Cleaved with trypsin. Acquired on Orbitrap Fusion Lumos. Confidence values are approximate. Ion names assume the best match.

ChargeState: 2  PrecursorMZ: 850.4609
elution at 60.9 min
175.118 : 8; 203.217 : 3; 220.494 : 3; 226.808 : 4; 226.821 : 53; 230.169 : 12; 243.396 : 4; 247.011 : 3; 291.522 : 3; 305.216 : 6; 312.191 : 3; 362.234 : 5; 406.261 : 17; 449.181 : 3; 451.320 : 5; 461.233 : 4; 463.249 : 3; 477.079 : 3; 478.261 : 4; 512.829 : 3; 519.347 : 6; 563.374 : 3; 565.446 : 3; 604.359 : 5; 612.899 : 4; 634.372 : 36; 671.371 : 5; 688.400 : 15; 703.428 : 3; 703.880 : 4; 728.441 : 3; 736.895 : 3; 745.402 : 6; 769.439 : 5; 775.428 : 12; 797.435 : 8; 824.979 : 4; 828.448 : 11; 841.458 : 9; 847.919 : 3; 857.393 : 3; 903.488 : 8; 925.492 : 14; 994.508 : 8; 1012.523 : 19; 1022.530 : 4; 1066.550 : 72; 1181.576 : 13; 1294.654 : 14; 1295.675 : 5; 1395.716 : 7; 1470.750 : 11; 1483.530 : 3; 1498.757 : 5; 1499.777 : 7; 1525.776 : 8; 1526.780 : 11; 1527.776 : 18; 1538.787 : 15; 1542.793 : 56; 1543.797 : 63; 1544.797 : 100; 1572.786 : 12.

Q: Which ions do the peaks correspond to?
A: 175.118 [y1]; 478.261 [y4]; 688.400 [y6]; 775.428 [y7]; 903.488 [y8]; 1066.550 [y9]; 1181.576 [y10]; 1294.654 [y11]; 406.261 [b1]; 519.347 [b2]; 634.372 [b3]; 797.435 [b4]; 925.492 [b5]; 1012.523 [b6]; 461.233 [y4-NH3]; 671.371 [y6-NH3]; 994.508 [b6-H2O]; 769.439 [a4]; 841.458 [parent-H2O^2+]; 312.191 [internal PLT]; 305.216 [intact tag]

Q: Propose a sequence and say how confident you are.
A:
- (+304.21)-TLDYQSPLTTTR 0.99

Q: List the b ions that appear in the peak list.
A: b1, b2, b3, b4, b5 and b6.

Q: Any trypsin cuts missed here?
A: No missed sites.

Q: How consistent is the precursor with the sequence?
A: Taking 850.4629 as the calculated m/z, the error equals -2.4 ppm.

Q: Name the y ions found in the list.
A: y1, y4, y6, y7, y8, y9, y10 and y11.